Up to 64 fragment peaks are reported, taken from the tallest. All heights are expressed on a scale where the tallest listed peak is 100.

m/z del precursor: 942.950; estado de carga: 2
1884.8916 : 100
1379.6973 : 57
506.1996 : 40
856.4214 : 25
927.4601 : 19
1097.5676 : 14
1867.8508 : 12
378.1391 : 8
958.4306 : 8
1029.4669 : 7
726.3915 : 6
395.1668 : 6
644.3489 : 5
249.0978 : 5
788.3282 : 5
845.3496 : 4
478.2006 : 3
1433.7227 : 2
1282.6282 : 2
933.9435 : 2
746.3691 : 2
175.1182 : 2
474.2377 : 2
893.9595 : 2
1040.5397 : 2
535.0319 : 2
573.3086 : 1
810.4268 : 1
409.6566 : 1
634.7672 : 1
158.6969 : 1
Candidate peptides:
  (-17.03)-QHEQPGQGIAPDAVNGQR, 99%
Mods: cyclisation to pyroglutamate on the N-terminus; Matched intensity: 91%; Bond coverage: 12 of 17; Species: Homo sapiens; Neutral mass: 1883.885 Da
Explained peaks:
175.1182,y1
249.0978,b2
378.1391,b3
395.1668,internal HEQ
474.2377,y4
478.2006,a4
506.1996,b4
573.3086,y5
644.3489,y6
788.3282,b7
845.3496,b8
856.4214,y8
927.4601,y9
933.9435,precursor-H2O++
958.4306,b9
1029.4669,b10
1040.5397,y10
1097.5676,y11
1282.6282,y13
1379.6973,y14
1884.8916,precursor

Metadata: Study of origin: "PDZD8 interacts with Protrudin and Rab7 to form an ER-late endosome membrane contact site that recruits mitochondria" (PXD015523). The origin of the sample is Homo sapiens. The study identifies interaction partners of the ER protein PDZD8 and of Protrudin (ZFYVE27) to characterise an ER–late endosome membrane contact site. Endogenous proteins were immunoprecipitated from crosslinked HCT116 cells with anti-PDZD8 or anti-Protrudin antibodies, or without antibody as control, in three biological replicates each, and analysed by label-free mass spectrometry. The sample: strain: HCT116; material: cells; treatment: DSP crosslinking; extract: immunoprecipitation, on-bead tryptic digest. Proteins were proteolysed with trypsin. Tandem mass spectra were obtained on Q Exactive Plus. Multiply charged fragments may be listed at their singly charged m/z, since the data were charge-deconvoluted.